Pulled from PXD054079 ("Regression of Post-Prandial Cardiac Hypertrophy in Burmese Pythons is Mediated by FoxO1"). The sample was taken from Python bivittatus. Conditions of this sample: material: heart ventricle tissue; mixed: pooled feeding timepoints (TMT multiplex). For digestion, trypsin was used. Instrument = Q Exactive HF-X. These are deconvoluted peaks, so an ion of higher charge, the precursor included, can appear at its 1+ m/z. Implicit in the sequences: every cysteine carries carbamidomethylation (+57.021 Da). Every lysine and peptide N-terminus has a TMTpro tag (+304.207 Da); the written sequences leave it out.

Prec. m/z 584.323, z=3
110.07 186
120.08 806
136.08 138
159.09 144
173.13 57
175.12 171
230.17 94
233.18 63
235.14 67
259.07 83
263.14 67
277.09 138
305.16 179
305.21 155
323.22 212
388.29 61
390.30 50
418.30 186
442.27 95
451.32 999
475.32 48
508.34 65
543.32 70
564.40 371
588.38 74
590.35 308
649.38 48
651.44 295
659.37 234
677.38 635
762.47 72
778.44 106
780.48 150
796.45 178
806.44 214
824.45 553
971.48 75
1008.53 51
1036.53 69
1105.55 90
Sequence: IGDSFM[Oxidation]ESLK
ID confidence: very high
Modifications: oxidation on M6
Elemental formula: C65[13C]14H129N13[15N]4O24S
Theoretical neutral mass: 1749.9468 Da
Taxon: Python bivittatus
Residues whose order the peaks leave open: none
Matched peaks:
- 120.08: imm. F
- 259.07: int M[Oxidation]E-H2O
- 277.09: int M[Oxidation]E
- 305.21: whole tag
- 390.30: a1+
- 418.30: b1+
- 451.32: y1+
- 475.32: b2+
- 564.40: y2+
- 590.35: b3+
- 649.38: a4+
- 651.44: y3+
- 659.37: b4-H2O+
- 677.38: b4+
- 762.47: y4-H2O+
- 780.48: y4+
- 796.45: a5+
- 806.44: b5-H2O+
- 824.45: b5+
- 971.48: b6+
- 1036.53: b7-CH4SO+